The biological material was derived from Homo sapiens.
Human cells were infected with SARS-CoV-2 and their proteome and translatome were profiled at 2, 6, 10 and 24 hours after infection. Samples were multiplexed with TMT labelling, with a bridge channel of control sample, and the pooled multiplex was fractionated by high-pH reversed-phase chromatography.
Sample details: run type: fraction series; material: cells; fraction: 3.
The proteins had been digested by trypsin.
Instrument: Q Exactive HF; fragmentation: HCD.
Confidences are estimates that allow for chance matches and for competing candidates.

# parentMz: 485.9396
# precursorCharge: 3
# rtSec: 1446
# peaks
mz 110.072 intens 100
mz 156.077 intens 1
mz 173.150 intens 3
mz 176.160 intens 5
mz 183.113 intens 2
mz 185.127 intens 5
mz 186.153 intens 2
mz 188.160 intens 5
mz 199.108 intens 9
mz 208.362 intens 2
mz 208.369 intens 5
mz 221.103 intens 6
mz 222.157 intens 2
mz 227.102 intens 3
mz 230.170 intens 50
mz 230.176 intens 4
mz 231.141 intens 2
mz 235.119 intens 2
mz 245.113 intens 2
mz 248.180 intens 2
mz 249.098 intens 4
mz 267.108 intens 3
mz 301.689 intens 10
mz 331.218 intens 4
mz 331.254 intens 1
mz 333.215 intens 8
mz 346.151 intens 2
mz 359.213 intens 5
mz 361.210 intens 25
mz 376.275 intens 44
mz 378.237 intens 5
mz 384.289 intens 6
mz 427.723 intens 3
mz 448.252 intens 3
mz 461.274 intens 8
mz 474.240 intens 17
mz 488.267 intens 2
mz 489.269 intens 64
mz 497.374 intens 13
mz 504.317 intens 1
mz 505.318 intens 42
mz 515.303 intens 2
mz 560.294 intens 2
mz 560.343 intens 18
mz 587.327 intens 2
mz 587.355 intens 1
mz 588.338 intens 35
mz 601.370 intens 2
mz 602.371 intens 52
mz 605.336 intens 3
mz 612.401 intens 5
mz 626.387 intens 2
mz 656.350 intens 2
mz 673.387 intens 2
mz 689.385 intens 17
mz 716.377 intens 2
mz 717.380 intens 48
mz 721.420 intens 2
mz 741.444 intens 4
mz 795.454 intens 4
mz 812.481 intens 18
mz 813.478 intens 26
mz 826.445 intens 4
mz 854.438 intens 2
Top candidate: [TMT6plex]-MQVEHPEK[TMT6plex], 99%
Modifications: a TMT 6/10/11-plex tag on the N-terminus and a TMT 6/10/11-plex tag on K8 | Precursor mass error: +0.9 ppm | Intensity explained: 75% | Cleavages seen: 7 of 7 | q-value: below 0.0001 | Protein: Procollagen galactosyltransferase 1 (COLGALT1, Q8NBJ5) | Residues: 472-479 | Species: Homo sapiens | Measured neutral mass: 1454.797 Da | Stretches of unproven order: none
Assignments: 376.275 y1+, 505.318 y2+, 602.371 y3+, 301.689 y3++, 361.210 b1+, 489.269 b2+, 588.338 b3+, 717.380 b4+, 854.438 b5+, 427.723 b5++, 721.420 y4-H2O+, 333.215 a1+, 461.274 a2+, 560.343 a3+, 689.385 a4+, 826.445 a5+, 199.108 PE-CO internal, 227.102 PE internal, 235.119 HP internal, 249.098 EH-H2O internal, 267.108 EH internal, 110.072 immonium H, 230.170 tag ion